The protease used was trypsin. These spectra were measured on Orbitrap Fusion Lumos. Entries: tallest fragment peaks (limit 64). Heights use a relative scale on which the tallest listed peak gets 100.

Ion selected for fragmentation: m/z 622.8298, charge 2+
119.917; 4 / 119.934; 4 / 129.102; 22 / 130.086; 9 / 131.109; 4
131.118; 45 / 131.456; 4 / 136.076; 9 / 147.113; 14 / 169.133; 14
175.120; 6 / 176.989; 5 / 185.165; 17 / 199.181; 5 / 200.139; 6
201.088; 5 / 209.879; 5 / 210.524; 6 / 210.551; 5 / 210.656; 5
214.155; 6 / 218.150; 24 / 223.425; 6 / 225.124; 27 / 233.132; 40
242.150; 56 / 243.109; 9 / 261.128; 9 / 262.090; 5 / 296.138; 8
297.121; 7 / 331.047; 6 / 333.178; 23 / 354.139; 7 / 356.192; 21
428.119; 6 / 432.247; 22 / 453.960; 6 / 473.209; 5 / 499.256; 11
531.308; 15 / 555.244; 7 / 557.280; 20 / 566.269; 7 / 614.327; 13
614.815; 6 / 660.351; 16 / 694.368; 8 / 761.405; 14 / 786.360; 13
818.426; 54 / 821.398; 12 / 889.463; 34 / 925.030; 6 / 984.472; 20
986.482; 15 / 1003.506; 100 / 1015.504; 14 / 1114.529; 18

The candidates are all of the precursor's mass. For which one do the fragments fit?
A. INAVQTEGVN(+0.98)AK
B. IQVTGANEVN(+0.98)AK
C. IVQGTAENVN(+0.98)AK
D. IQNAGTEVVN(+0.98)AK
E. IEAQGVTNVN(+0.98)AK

Option D.

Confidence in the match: confident, 99%
Assigned peaks: [(129.102, "y1-H2O"), (130.086, "y1-NH3"), (147.113, "y1"), (200.139, "y2-H2O"), (214.155, "a2"), (218.150, "y2"), (225.124, "b2-NH3"), (242.150, "b2"), (243.109, "int(QN)"), (333.178, "y3"), (356.192, "b3"), (432.247, "y4"), (531.308, "y5"), (557.280, "y11-H2O++"), (660.351, "y6"), (761.405, "y7"), (818.426, "y8"), (889.463, "y9"), (986.482, "y10-NH3"), (1003.506, "y10"), (1114.529, "y11-NH3")]